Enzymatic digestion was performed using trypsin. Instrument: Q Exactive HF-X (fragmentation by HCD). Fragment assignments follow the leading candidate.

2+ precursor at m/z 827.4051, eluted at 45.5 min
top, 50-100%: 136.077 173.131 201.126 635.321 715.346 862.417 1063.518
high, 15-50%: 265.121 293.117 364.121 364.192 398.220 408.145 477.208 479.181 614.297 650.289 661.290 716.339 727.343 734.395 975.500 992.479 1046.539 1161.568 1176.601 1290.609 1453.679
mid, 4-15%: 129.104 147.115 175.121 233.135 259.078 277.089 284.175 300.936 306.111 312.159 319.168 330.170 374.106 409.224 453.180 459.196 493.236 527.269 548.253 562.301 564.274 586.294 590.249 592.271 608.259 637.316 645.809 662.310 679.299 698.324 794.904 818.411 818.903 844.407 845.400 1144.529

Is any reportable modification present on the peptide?
Nope.

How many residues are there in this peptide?
Peptide length = 14 residues.

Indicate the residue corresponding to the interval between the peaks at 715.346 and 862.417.
Measured gap 147.071 versus residue mass 147.068: a match to phenylalanine (F).

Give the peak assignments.
y1 +K = 147.115, y2 +H = 284.175, y3 +N = 398.220, y4 +E = 527.269, y5 +S = 614.297, y6 +T = 715.346, y7 +F = 862.417, y8 +L = 975.500, y9 +A = 1046.539, y10 +D = 1161.568, y11 +E = 1290.609, y11²⁺ = 645.809, y12 +Y = 1453.679, y12²⁺ = 727.343, b2 +SI = 201.126, b3 +Y = 364.192, b4 +E = 493.236, b5 +D = 608.259, b6 +A = 679.299, y1-H2O = 129.104, y6-NH3 = 698.324, y7-H2O = 844.407, b5-H2O = 590.249, b6-H2O = 661.290, a2 = 173.131, int YE-CO = 265.121, int YE = 293.117, int YED = 408.145, int YEDA = 479.181, immonium Y = 136.077

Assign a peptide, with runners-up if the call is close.
1. SIYEDALFTSENHK (confidence 0.99)

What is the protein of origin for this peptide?
Deoxynucleoside kinase (KII88_03410, A0AB35FYM1, Leuconostoc gelidum), residues 79 to 92; number of other genes with the same peptide: 1.